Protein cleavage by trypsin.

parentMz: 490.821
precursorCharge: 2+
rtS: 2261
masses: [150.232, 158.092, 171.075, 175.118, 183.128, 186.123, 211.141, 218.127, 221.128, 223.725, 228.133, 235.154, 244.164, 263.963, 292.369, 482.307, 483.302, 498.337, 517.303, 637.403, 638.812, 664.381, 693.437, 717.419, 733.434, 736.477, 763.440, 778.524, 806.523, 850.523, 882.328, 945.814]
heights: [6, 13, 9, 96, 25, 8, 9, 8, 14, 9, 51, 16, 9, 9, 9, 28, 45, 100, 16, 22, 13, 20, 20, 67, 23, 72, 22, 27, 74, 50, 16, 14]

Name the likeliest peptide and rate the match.
LNVRPLLR (95%)

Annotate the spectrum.
175.12 is y1, 498.34 is y4, 228.13 is b2, 483.30 is b4, 693.44 is b6, 806.52 is b7, 158.09 is y1-NH3, 736.48 is y6-NH3, 850.52 is y7-NH3, 778.52 is a7, 482.31 is prec-NH3^2

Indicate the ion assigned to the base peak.
The ion at m/z 498.337 is y4, corresponding to the last 4 residues (PLLR), charge 1+.

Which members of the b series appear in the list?
b2, b4, b6 and b7.

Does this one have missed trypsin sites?
There are none.